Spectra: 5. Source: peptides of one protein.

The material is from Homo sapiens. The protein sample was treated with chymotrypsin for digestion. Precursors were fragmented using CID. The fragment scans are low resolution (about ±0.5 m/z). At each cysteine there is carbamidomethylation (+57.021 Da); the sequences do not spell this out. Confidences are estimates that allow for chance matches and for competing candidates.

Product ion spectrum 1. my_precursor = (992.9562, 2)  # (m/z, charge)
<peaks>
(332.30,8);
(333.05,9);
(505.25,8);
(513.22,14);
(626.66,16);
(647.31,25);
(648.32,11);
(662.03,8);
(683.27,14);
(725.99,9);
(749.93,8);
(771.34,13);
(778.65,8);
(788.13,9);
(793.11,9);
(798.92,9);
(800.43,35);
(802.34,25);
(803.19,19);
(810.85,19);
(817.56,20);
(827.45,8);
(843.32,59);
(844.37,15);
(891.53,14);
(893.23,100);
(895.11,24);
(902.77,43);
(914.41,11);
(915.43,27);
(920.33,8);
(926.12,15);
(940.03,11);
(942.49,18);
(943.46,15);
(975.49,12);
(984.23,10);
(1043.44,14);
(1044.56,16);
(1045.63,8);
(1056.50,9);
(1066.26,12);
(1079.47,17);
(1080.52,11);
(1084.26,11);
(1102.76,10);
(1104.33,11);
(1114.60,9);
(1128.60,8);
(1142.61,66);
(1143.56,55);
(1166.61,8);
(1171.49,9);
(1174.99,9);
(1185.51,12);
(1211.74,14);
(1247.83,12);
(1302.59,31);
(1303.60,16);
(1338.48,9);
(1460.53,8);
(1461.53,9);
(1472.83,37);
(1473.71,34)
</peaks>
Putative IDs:
* SLPARFQDQVCGLCGNY (almost certain, 99%)
Ion assignments: 893.23 [y15 2+], 1142.61 [b10], 843.32 [y7], 1143.56 [b10 M+1], 1472.83 [b13], 800.43 [b7], 1473.71 [b13 M+1], 1302.59 [b11], 915.43 [b8], 942.49 [y8], 1303.60 [b11 M+1], 844.37 [y7 M+1], 683.27 [y6], 513.22 [y4], 1043.44 [b9], 1185.51 [y10], 984.23 [parent-H2O 2+], 1114.60 [a10], 1461.53 [y12 M+1], 1460.53 [y12]

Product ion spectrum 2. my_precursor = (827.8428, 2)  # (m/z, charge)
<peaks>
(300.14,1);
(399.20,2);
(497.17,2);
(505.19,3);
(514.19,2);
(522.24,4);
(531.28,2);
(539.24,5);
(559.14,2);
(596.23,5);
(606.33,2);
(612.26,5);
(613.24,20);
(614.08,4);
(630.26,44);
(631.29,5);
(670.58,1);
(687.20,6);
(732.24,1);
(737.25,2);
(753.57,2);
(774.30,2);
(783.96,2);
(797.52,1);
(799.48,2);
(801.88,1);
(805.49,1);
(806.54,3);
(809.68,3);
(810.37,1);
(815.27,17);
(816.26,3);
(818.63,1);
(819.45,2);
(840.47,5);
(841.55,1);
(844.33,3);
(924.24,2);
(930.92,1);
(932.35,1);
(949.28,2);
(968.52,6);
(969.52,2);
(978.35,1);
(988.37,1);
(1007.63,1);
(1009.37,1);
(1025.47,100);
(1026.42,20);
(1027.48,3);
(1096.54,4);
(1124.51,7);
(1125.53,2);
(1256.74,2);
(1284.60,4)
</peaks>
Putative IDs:
* NGQACVPIQQCGCY (almost certain, 99%)
Ion assignments: 1025.47 [y8], 630.26 [b6], 613.24 [b6-NH3], 1026.42 [y8 M+1], 815.27 [y6], 1124.51 [y9], 968.52 [b9], 687.20 [y5], 840.47 [b8], 631.29 [b6 M+1], 612.26 [b6-H2O], 1096.54 [b10], 614.08 [b6-NH3 M+1], 1284.60 [y10], 816.26 [y6 M+1], 1125.53 [y9 M+1], 531.28 [b5], 559.14 [y4], 969.52 [b9 M+1], 399.20 [y3], 841.55 [b8 M+1]

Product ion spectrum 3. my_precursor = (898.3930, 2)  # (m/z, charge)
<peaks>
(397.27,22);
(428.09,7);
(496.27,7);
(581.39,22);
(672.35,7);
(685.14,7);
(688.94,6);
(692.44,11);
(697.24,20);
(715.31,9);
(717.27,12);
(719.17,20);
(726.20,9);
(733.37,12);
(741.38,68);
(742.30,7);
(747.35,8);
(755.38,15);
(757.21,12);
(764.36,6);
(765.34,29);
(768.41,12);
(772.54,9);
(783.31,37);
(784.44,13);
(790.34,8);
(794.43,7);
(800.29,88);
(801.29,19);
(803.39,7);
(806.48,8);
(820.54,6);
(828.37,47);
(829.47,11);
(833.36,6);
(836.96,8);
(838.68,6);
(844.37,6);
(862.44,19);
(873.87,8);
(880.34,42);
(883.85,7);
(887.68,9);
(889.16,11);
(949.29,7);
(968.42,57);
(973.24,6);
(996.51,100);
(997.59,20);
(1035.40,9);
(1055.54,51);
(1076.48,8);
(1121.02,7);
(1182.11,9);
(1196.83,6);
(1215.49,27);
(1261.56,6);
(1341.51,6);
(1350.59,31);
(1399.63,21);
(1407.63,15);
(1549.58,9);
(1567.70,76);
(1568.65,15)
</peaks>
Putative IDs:
* EVCGPPCPASCPSPAPL (highly likely, 90%)
* ECVGPPCPASCPSPAPL (less likely, 10%)
These differ by one swap of neighbours.
Ion assignments, taking the likeliest candidate: 996.51 [y10], 800.29 [b7], 1567.70 [y15], 741.38 [y7], 968.42 [b9], 1055.54 [b10], 828.37 [y8], 1350.59 [y13], 1215.49 [b11], 397.27 [y4], 581.39 [y6], 1399.63 [b13], 997.59 [y10 M+1], 801.29 [b7 M+1], 1407.63 [y14], 1568.65 [y15 M+1], 829.47 [y8 M+1], 1549.58 [b15-H2O or y15-H2O], 742.30 [y7 M+1], 428.09 [b4-H2O]

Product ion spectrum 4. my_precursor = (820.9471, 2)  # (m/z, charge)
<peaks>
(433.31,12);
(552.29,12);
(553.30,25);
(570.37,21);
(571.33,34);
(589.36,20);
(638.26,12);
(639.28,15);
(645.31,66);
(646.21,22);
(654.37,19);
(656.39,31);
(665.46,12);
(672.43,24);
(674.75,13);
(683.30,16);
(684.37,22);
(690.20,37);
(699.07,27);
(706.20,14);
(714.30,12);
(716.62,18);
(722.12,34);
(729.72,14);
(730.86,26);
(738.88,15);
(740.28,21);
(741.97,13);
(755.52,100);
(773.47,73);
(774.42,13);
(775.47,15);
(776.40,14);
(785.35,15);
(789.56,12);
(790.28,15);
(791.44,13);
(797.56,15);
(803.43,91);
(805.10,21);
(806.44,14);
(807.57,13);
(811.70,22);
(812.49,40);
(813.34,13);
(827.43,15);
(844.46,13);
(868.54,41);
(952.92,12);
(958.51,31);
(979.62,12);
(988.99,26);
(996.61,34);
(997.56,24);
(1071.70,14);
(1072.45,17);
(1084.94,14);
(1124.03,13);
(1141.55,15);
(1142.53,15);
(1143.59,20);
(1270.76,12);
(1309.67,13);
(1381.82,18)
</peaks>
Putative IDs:
* AISVQALNAKPDTAEL (almost certain, 99%)
Ion assignments: 755.52 [b15 2+ or y7-H2O], 773.47 [y7], 645.31 [y6], 868.54 [b9], 996.61 [b10], 958.51 [y9], 553.30 [b6-NH3], 997.56 [b10 M+1], 646.21 [y6 M+1], 570.37 [b6], 683.30 [b7], 797.56 [b8], 827.43 [y8-NH3], 1071.70 [y10], 1309.67 [b13], 774.42 [y7 M+1], 844.46 [y8], 1270.76 [y12], 979.62 [b10-NH3], 433.31 [y4], 552.29 [b6-H2O], 665.46 [b7-H2O]

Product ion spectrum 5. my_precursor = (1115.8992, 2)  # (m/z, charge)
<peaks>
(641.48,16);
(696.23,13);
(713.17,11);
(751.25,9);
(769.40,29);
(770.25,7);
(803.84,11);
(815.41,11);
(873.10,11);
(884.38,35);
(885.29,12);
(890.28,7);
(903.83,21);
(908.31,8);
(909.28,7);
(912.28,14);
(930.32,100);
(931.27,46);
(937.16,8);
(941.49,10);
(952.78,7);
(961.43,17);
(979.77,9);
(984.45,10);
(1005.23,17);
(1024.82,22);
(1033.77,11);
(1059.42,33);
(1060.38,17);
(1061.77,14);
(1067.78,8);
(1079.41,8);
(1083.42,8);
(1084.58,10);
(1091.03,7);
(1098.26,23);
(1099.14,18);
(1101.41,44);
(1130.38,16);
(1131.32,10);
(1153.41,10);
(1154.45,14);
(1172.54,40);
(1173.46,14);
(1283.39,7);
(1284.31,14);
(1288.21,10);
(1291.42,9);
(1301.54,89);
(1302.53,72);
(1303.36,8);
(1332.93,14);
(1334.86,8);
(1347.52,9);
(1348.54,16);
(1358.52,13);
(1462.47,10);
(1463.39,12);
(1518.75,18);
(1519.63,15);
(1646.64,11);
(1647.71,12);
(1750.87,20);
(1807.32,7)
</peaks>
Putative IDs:
* SAPPQCQDGCAEGCQCDSGF (almost certain, 99%)
Ion assignments: 930.32 [y8], 1301.54 [b12], 1302.53 [b12 M+1], 931.27 [y8 M+1], 1101.41 [b10], 1172.54 [b11], 884.38 [b8], 1059.42 [y9], 769.40 [b7], 1060.38 [y9 M+1], 1130.38 [y10], 1173.46 [b11 M+1], 912.28 [y8-H2O], 1154.45 [b11-H2O], 1358.52 [b13], 696.23 [y6-NH3], 885.29 [b8 M+1], 1647.71 [b15 M+1], 1646.64 [b15], 713.17 [y6], 1462.47 [y13], 1131.32 [y10 M+1], 941.49 [b9], 1347.52 [y12], 1083.42 [b10-H2O], 770.25 [b7 M+1]

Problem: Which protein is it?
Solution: IgGFc-binding protein (FCGBP, Q9Y6R7).